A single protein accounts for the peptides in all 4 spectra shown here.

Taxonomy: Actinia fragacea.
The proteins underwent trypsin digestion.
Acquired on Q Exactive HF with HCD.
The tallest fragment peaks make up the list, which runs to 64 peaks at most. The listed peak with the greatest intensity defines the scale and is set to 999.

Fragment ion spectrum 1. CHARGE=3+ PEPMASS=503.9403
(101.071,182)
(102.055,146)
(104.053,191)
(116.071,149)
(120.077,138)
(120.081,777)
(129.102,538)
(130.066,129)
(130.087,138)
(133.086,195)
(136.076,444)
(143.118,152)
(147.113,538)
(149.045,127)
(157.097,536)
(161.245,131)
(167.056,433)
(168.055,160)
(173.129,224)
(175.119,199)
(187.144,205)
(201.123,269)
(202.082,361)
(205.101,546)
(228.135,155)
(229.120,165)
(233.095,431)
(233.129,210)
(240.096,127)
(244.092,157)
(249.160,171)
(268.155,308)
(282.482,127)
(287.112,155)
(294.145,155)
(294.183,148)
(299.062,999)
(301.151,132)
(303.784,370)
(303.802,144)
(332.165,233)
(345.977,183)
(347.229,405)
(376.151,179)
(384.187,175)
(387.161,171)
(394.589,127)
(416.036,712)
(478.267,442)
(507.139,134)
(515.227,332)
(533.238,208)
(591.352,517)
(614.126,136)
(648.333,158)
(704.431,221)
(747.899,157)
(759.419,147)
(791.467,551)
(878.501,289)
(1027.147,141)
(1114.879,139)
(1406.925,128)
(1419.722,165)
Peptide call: TMVSNVSSLLMTVK, 99%
Peak annotations: y(1) 147.113; y(3) 347.229; y(4) 478.267; y(5) 591.352; y(6) 704.431; y(7) 791.467; y(8) 878.501; b(2) 233.095; b(3) 332.165; b(5) 533.238; y(1)-H2O 129.102; y(1)-NH3 130.087; b(5)-H2O 515.227; a(2) 205.101; internal VSN 301.151; immonium M 104.053

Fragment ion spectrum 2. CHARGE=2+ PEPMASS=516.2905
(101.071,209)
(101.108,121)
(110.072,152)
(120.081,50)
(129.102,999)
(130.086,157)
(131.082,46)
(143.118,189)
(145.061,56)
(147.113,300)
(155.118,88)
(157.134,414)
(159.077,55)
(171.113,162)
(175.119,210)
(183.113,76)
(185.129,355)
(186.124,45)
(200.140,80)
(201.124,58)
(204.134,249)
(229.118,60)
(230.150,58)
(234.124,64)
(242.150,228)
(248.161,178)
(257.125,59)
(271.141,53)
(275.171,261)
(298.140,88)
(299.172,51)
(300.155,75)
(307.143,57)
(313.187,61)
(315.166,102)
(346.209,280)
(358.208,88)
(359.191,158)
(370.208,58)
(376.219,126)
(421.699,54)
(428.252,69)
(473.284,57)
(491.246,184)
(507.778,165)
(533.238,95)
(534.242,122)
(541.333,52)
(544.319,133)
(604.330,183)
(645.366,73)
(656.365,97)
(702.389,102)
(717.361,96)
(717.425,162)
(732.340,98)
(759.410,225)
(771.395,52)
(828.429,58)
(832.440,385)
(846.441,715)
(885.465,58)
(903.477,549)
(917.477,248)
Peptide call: KADLLDQTK, 99%
Peak annotations: y(1) 147.113; y(2) 248.161; y(3) 376.219; y(4) 491.246; y(5) 604.330; y(7) 832.440; y(8) 903.477; b(2) 200.140; b(3) 315.166; b(4) 428.252; b(5) 541.333; b(6) 656.365; b(8) 885.465; y(1)-H2O 129.102; y(1)-NH3 130.086; y(2)-H2O 230.150; y(3)-H2O 358.208; y(3)-NH3 359.191; b(2)-NH3 183.113; b(3)-NH3 298.140; a(1) 101.108; prec-NH3^2 507.778; internal ADL 300.155; immonium Q 101.071

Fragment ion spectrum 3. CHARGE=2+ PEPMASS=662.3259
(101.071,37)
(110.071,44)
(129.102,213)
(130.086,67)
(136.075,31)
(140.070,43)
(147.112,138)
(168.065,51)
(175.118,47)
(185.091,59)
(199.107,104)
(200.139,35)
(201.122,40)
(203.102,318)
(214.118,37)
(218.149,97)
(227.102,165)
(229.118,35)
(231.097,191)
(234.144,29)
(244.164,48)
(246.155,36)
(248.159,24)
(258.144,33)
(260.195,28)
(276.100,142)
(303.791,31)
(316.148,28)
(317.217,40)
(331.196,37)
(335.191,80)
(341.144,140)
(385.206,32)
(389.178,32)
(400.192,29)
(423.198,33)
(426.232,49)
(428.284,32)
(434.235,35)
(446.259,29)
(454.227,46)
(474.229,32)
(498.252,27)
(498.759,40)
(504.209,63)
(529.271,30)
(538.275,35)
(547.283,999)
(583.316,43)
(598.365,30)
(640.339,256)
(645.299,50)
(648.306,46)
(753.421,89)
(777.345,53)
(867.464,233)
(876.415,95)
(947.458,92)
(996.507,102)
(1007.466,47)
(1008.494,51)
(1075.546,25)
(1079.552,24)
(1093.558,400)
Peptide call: TEPENIGHEVAK, 99%
Peak annotations: y(1) 147.112; y(2) 218.149; y(3) 317.217; y(4) 446.259; y(5) 583.316; y(6) 640.339; y(7) 753.421; y(8) 867.464; y(8)^2 434.235; y(9) 996.507; y(9)^2 498.759; y(10) 1093.558; y(10)^2 547.283; b(2) 231.097; y(1)-H2O 129.102; y(1)-NH3 130.086; y(2)-H2O 200.139; y(2)-NH3 201.122; y(10)-H2O 1075.546; y(10)-H2O^2 538.275; a(2) 203.102; internal EP-CO 199.107; internal EP 227.102; internal EV 229.118; internal PEN 341.144; internal GHEV 423.198; internal PENI 454.227; internal PENIGH 648.306; immonium H 110.071

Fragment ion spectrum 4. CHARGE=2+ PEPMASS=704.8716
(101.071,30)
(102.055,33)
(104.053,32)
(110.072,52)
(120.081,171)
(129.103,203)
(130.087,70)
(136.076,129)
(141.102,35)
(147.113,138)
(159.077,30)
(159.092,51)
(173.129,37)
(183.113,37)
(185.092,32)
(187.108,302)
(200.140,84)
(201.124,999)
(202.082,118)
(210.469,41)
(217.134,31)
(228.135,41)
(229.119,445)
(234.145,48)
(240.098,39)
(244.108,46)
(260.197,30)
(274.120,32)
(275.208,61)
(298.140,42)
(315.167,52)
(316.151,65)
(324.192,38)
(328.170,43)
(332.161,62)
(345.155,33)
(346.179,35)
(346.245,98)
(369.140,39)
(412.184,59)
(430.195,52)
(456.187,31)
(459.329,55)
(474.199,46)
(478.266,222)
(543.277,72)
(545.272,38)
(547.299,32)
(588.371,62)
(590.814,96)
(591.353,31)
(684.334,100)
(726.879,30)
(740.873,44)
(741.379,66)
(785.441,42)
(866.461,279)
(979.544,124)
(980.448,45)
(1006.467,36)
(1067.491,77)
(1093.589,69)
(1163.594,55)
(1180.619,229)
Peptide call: DISNLYDEIAKK, 99%
Peak annotations: y(1) 147.113; y(2) 275.208; y(3) 346.245; y(4) 459.329; y(5) 588.371; y(7) 866.461; y(8) 979.544; y(9) 1093.589; y(9)^2 547.299; y(10) 1180.619; y(10)^2 590.814; b(2) 229.119; b(3) 316.151; b(4) 430.195; b(5) 543.277; y(1)-H2O 129.103; y(1)-NH3 130.087; y(10)-NH3 1163.594; b(3)-H2O 298.140; b(4)-H2O 412.184; a(2) 201.124; internal AK 200.140; internal SN 202.082; internal NL 228.135; internal ISN 315.167; immonium E 102.055; immonium Y 136.076

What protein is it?
Talin-2-like (LOC116304195, A0A6P8IU60, Actinia tenebrosa).